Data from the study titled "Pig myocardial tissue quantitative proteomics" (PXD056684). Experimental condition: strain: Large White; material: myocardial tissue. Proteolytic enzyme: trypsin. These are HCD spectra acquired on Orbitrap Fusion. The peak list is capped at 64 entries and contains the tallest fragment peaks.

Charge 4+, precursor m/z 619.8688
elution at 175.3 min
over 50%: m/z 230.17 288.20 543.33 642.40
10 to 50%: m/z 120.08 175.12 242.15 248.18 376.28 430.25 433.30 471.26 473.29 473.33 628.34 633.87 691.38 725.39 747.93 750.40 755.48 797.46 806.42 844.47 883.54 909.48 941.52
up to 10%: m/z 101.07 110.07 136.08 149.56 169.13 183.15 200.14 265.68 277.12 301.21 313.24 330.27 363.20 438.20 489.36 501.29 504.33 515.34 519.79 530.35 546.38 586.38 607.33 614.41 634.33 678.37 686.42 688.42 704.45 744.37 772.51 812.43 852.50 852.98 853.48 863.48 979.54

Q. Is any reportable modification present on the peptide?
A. Yes. Modification entry: a TMT 6/10/11-plex tag on the N-terminus and a TMT 6/10/11-plex tag on K10.

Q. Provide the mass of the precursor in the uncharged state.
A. It is 2475.446 Da, since (m/z − 1.00728) × 4 gives that value.

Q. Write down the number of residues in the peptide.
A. It contains 18 residues.

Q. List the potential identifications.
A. [+229.1629]-AELVLQVIDK[+229.1629]PSPPQDIR
Match probability: 0.99

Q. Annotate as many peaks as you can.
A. 101.07 = imm. Q; 175.12 = y1; 230.17 = cleaved tag; 242.15 = internal-LQ; 288.20 = y2; 301.21 = b1; 363.20 = y6++; 430.25 = b2; 438.20 = internal-PPQD; 473.29 = internal-DK[+229.1629]; 515.34 = a3; 543.33 = b3; 586.38 = internal-IDK[+229.1629]; 614.41 = a4; 628.34 = y5; 633.87 = y9++; 642.40 = b4; 691.38 = y10++; 725.39 = y6; 747.93 = y11++; 755.48 = b5; 797.46 = y12++; 812.43 = y7; 852.98 = y13-NH3++; 853.48 = y13-NH3++ iso1; 883.54 = b6; 909.48 = y8